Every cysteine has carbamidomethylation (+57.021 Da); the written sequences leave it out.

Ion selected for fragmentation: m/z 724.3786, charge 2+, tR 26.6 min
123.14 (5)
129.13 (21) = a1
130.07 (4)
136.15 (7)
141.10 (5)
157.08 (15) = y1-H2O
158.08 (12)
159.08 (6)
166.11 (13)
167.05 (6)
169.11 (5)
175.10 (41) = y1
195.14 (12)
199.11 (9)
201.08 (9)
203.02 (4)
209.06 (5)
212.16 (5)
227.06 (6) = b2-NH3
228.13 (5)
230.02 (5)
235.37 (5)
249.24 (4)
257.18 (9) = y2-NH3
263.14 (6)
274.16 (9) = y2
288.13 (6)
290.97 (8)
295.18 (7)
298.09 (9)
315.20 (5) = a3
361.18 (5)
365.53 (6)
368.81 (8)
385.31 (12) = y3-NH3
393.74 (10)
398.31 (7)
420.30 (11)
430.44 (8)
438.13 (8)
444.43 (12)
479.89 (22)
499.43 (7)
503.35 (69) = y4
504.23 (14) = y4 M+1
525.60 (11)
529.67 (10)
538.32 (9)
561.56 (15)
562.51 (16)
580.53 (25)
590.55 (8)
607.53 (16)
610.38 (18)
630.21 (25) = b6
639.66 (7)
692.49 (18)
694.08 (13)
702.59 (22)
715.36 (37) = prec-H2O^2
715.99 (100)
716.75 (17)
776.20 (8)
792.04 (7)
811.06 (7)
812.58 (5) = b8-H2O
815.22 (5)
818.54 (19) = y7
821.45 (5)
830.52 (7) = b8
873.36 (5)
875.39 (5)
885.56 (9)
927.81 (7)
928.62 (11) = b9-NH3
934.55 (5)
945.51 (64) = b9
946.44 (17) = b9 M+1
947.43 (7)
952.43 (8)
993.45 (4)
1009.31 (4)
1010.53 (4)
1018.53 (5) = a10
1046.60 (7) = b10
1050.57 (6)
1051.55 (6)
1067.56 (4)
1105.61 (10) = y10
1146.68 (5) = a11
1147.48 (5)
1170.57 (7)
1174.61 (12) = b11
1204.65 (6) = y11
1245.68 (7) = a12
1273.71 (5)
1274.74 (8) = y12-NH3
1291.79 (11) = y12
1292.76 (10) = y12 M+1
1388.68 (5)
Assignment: RSVGTELSDTQVR [firm, 99%]
Chemical formula: C58H102N20O23
Cleavages seen: 9 of 12
Measured neutral mass: 1446.743 Da
Order not fixed by the main ion series: G4-E6, L7-S8

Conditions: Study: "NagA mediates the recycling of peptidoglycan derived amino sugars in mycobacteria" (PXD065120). Material from Mycolicibacterium smegmatis was analysed. Conditions of this sample: material: whole cells; medium: Middlebrook 7H9; time: mid-exponential phase (OD600 0.8); genotype: wild type. The proteins had been digested by trypsin. Instrument used: Orbitrap Fusion. Fragment m/z values are accurate only to about 0.5.